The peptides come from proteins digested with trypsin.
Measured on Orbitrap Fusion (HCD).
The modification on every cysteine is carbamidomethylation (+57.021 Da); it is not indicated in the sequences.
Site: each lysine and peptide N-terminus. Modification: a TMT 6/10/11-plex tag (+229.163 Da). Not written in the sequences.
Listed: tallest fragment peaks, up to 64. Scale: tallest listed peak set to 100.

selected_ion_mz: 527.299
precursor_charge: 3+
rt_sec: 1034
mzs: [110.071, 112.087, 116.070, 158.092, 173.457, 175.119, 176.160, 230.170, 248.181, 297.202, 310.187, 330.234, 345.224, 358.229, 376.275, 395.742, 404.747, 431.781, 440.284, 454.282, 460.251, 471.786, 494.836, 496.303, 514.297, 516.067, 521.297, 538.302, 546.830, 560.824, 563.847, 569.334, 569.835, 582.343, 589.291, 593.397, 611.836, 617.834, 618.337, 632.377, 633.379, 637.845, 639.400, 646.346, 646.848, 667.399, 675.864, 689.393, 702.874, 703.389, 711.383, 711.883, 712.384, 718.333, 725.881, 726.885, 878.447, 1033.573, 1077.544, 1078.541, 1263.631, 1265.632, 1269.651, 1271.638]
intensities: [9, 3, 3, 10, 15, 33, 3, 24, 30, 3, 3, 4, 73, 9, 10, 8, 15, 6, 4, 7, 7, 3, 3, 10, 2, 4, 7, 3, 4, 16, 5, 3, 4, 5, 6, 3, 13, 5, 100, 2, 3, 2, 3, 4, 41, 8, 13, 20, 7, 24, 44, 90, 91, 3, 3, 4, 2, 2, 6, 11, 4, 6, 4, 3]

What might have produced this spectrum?
- QFKEEDGLR: 0.99

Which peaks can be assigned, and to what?
618.337,b6²⁺
345.224,y3
646.848,b7²⁺
175.119,y1
703.389,b8²⁺
230.170,whole tag
560.824,b5²⁺
611.836,y8²⁺
158.092,y1-NH3
496.303,b4²⁺
358.229,b1
460.251,y4
521.297,precursor-H2O³⁺
431.781,b3²⁺
589.291,y5
330.234,a1
718.333,y6
112.087,R-NH3 immonium
538.302,y7²⁺
637.845,b7-H2O²⁺

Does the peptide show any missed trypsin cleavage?
1; cleavage was missed after K3.

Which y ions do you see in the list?
y1, y3, y4, y5, y6, y7 and y8.

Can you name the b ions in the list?
b1, b3, b4, b5, b6, b7 and b8.